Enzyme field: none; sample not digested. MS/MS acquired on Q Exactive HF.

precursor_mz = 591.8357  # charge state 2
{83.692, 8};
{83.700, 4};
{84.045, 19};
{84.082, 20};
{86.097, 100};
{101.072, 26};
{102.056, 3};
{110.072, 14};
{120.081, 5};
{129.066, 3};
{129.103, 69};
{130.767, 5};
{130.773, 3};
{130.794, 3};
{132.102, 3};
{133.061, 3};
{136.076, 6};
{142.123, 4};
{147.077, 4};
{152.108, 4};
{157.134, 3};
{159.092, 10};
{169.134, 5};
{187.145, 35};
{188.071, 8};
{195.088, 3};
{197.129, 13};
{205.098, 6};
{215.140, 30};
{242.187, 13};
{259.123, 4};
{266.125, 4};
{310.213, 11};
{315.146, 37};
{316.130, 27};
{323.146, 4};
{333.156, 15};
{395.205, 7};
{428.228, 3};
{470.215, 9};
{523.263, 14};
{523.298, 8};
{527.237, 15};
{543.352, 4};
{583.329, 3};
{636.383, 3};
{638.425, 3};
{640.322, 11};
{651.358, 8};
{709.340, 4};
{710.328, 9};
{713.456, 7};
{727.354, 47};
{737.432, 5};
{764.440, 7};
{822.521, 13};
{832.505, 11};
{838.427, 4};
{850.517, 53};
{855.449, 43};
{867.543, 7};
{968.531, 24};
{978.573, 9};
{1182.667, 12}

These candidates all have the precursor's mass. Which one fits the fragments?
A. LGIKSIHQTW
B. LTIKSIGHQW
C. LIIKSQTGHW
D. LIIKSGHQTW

The answer is B, LTIKSIGHQW.

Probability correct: 99%
Peaks accounted for: Imm-Q-17 = 84.05, Imm-K-17 = 84.08, Imm-L/I = 86.10, Imm-Q = 101.07, Imm-H = 110.07, Imm-W = 159.09, a2 = 187.15, internal GH = 195.09, b2-18 = 197.13, y1 = 205.10, b2 = 215.14, internal IK = 242.19, internal HQ = 266.13, b3-18 = 310.21, y2-18 = 315.15, y2-17 = 316.13, internal GHQ = 323.15, y2 = 333.16, internal SIGH = 395.21, y7^2 = 428.23, y3 = 470.22, y4 = 527.24, b5 = 543.35, precursor-17^2 = 583.33, b6-18 = 638.43, y5 = 640.32, y6-18 = 709.34, y6-17 = 710.33, b7 = 713.46, y6 = 727.35, a8 = 822.52, b8-18 = 832.51, y7-17 = 838.43, b8 = 850.52, y7 = 855.45, y8 = 968.53, b9 = 978.57, precursor = 1182.67